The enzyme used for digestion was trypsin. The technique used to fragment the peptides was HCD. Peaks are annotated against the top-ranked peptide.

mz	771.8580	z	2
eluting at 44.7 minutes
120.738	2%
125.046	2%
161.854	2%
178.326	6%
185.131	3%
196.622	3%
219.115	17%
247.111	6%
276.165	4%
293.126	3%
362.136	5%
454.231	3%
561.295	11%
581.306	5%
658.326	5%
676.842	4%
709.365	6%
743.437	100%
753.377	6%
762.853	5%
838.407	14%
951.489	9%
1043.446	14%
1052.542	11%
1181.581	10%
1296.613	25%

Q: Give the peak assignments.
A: 219.115 (a2); 247.111 (b2); 276.165 (y2); 362.136 (b3); 581.306 (y5); 709.365 (y6); 762.853 (precursor-H2O^2); 838.407 (y7); 951.489 (y8); 1052.542 (y9); 1181.581 (y10); 1296.613 (y11)

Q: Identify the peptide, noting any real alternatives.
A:
- M[Oxidation]VDETLEQAYATR, probability 99%

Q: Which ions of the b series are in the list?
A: b2 and b3.

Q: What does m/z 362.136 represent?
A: m/z 362.136 is assigned as b3, that is, the first 3 residues (MVD), charge 1+.

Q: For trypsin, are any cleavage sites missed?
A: None were missed.